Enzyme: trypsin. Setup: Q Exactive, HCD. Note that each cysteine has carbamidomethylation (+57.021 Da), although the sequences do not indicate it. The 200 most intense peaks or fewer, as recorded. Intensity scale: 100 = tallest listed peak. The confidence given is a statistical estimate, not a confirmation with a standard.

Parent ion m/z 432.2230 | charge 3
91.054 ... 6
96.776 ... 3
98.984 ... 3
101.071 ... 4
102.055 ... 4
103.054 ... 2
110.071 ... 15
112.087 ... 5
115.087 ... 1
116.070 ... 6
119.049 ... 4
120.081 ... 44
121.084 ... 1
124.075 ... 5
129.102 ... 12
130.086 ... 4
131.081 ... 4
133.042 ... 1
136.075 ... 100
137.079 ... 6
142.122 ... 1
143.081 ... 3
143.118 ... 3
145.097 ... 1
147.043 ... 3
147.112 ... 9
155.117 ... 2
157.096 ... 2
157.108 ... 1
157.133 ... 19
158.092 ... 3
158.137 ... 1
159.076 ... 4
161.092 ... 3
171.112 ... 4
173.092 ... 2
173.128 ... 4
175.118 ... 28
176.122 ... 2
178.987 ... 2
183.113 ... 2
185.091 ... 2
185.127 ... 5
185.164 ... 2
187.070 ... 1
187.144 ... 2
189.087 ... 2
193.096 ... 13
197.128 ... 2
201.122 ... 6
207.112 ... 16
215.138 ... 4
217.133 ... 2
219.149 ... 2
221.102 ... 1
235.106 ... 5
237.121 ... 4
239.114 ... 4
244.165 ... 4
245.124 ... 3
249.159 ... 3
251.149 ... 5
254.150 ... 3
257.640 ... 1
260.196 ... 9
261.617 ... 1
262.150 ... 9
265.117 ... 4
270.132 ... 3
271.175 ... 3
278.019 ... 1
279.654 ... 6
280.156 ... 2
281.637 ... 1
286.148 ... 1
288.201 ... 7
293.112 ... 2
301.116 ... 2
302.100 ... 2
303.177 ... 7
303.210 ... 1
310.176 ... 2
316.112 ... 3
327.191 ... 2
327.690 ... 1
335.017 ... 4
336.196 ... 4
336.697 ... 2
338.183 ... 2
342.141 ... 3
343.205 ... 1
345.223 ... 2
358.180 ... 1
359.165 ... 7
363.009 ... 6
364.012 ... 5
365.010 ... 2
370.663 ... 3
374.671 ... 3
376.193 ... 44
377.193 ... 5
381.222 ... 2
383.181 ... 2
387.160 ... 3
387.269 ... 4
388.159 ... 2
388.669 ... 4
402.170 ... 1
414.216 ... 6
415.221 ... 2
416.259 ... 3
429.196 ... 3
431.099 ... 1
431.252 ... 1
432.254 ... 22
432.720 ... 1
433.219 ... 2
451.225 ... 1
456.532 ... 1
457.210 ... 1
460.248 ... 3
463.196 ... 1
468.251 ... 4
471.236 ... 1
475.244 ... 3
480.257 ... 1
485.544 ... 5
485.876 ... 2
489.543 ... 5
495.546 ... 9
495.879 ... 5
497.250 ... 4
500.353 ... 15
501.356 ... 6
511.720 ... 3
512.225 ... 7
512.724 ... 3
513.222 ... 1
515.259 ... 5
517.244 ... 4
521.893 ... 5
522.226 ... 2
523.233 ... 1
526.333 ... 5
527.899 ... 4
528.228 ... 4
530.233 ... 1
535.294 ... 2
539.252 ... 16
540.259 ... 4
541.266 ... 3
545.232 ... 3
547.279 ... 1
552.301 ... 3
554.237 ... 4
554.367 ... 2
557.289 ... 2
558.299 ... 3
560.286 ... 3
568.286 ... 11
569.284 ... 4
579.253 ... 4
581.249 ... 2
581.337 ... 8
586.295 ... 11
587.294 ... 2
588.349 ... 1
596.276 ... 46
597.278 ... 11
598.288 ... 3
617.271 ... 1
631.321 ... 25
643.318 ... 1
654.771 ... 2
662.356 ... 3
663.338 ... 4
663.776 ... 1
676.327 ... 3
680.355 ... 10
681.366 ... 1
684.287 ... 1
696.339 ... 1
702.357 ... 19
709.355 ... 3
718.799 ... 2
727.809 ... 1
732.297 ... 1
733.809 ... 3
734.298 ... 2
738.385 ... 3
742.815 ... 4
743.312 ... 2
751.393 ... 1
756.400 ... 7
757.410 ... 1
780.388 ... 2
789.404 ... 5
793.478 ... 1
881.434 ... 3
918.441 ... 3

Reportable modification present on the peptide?
No, none to report.

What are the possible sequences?
YLHTALGYNSR (0.99)

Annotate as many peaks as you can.
| m/z | ion |
|---|---|
| 175.118 | y1 |
| 262.150 | y2 |
| 376.193 | y3 |
| 539.252 | y4 |
| 270.132 | y4++ |
| 596.276 | y5 |
| 709.355 | y6 |
| 780.388 | y7 |
| 881.434 | y8 |
| 414.216 | b3 |
| 515.259 | b4 |
| 586.295 | b5 |
| 756.400 | b7 |
| 157.108 | y1-H2O |
| 158.092 | y1-NH3 |
| 245.124 | y2-NH3 |
| 358.180 | y3-H2O |
| 359.165 | y3-NH3 |
| 261.617 | y4-NH3++ |
| 579.253 | y5-NH3 |
| 557.289 | y10-H2O++ |
| 497.250 | b4-H2O |
| 568.286 | b5-H2O |
| 738.385 | b7-H2O |
| 451.225 | b8-H2O++ |
| 249.159 | a2 |
| 558.299 | a5 |
| 143.118 | LG-CO internal |
| 145.097 | TA-CO internal |
| 157.133 | AL-CO internal |
| 171.112 | LG internal |
| 173.092 | TA internal |
| 185.127 | AL internal |
| 221.102 | HT-H2O internal |
| 239.114 | HT internal |
| 251.149 | LH internal |
| 110.071 | immonium H |
| 112.087 | immonium R-NH3 |
| 136.075 | immonium Y |
| 137.079 | immonium Y isotope |
| 158.137 | AL-CO internal isotope |
| 176.122 | y1 isotope |
| 377.193 | y3 isotope |
| 415.221 | b3 isotope |
| 540.259 | y4 isotope |
| 541.266 | y4 2nd isotope |
| 569.284 | b5-H2O isotope |
| 587.294 | b5 isotope |
| 597.278 | y5 isotope |
| 757.410 | b7 isotope |

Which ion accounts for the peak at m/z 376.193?
The ion y3 accounts for m/z 376.193: the last 3 residues (NSR), charge 1+.